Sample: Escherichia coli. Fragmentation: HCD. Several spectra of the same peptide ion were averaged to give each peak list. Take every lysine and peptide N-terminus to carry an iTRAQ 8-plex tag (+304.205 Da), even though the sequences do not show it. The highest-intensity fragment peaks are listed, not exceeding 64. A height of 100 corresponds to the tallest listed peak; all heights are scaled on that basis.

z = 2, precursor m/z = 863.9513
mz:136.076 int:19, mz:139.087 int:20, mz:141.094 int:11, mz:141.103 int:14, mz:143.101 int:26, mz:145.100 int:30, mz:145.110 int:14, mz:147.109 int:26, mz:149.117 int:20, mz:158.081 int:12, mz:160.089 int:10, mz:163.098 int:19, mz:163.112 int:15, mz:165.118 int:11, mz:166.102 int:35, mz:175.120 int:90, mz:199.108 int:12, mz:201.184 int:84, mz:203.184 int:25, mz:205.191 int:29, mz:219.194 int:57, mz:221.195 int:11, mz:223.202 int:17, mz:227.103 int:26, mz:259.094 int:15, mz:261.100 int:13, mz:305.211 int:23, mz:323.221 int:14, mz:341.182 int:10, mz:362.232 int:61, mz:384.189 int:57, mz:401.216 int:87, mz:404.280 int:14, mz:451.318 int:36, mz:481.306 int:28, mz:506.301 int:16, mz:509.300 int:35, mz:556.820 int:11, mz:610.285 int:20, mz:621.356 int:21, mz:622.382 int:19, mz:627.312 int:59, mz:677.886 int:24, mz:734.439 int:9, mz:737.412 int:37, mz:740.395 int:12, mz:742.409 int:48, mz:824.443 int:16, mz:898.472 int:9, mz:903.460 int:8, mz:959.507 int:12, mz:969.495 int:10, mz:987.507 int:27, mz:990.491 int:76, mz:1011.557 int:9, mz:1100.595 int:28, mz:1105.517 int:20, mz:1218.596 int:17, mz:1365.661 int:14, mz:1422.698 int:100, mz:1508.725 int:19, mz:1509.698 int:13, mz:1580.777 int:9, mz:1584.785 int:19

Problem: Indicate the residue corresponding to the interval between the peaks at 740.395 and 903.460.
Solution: Gap 163.065: tyrosine (Y), residue mass 163.063.

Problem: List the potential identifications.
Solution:
#1 GFLDSYIPEPER | secure, 99%

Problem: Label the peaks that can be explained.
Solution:
136.08 → imm. Y
175.12 → y1
199.11 → internal-PE-CO
227.10 → internal-PE
305.21 → whole tag
362.23 → b1
384.19 → y3-NH3
401.22 → y3
481.31 → a2
509.30 → b2
610.29 → y5-NH3
622.38 → b3
627.31 → y5
737.41 → b4
740.40 → y6
824.44 → b5
903.46 → y7
959.51 → a6
969.50 → b6-H2O
987.51 → b6
990.49 → y8
1100.60 → b7
1105.52 → y9
1218.60 → y10
1365.66 → y11

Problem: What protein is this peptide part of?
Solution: Elongation factor Tu 2 (tufB, P0CE48), residues 194 to 205; it is shared, with other genes numbering 1.

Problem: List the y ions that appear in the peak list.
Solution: y1, y3, y5, y6, y7, y8, y9, y10 and y11.

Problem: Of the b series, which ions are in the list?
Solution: b1, b2, b3, b4, b5, b6 and b7.

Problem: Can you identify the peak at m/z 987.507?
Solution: That peak, m/z 987.507, is b6: the first 6 residues (GFLDSY), charge 1+.